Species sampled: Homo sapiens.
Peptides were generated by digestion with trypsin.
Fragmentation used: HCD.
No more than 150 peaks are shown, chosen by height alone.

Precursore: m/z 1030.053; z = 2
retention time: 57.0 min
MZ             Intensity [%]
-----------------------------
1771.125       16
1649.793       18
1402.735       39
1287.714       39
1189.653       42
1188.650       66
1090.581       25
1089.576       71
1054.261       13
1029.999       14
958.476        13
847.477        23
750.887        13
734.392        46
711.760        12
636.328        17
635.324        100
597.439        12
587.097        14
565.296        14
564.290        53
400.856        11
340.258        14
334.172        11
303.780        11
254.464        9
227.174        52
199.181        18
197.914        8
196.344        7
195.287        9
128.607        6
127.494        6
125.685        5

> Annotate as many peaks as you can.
[(564.290, "y5"), (635.324, "y6 +A"), (734.392, "y7 +V"), (847.477, "y8 +L"), (1089.576, "y10 +NQ"), (1188.650, "y11 +V"), (1287.714, "y12 +V"), (1402.735, "y13 +D"), (227.174, "b2 +LL"), (340.258, "b3 +L"), (199.181, "a2"), (565.296, "y5 isotope"), (636.328, "y6 isotope"), (1090.581, "y10 isotope"), (1189.653, "y11 isotope")]

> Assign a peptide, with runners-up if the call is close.
LLLADMDVVNQLVAGGQFR - confident

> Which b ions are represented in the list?
b2 and b3.

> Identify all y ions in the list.
y5, y6, y7, y8, y10, y11, y12 and y13.

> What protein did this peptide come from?
Synaptophysin (SYP, P08247), residues 2 to 20.

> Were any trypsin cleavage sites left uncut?
Count: 0.